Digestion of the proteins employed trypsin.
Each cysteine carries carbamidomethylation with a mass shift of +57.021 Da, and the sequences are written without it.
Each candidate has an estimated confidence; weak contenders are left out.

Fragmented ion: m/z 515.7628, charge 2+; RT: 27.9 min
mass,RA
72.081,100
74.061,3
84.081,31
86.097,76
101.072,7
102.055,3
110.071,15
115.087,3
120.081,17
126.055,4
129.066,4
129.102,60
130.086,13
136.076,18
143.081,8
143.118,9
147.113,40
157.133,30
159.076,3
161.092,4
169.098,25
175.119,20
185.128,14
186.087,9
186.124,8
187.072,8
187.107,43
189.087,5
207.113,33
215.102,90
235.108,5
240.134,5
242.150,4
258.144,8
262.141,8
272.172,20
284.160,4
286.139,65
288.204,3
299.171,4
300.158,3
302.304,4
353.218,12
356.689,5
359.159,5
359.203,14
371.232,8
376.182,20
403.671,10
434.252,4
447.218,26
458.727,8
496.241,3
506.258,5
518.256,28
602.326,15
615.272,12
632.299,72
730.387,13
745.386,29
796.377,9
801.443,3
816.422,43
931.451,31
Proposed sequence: VDALNAANDK
Confidence: 99%
Modifications: none; Elemental formula: C42H71N13O17; Precursor error: +1.9 ppm; Matched intensity: 73%; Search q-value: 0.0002; Measured neutral mass: 1029.511 Da; Residues whose order the peaks leave open: none
Peak annotations: [(147.113, "y1"), (262.141, "y2"), (376.182, "y3"), (447.218, "y4"), (518.256, "y5"), (632.299, "y6"), (745.386, "y7"), (816.422, "y8"), (931.451, "y9"), (215.102, "b2"), (286.139, "b3"), (129.102, "y1-H2O"), (130.086, "y1-NH3"), (359.159, "y3-NH3"), (615.272, "y6-NH3"), (496.241, "b5-NH3"), (187.107, "a2"), (258.144, "a3"), (115.087, "int. AA-CO"), (143.081, "int. AA"), (157.133, "int. AL-CO"), (159.076, "int. DA-CO"), (185.128, "int. AL"), (186.087, "int. NA"), (187.072, "int. DA"), (299.171, "int. ALN"), (300.158, "int. DAL"), (72.081, "imm V"), (84.081, "imm K-NH3"), (86.097, "imm L/I")]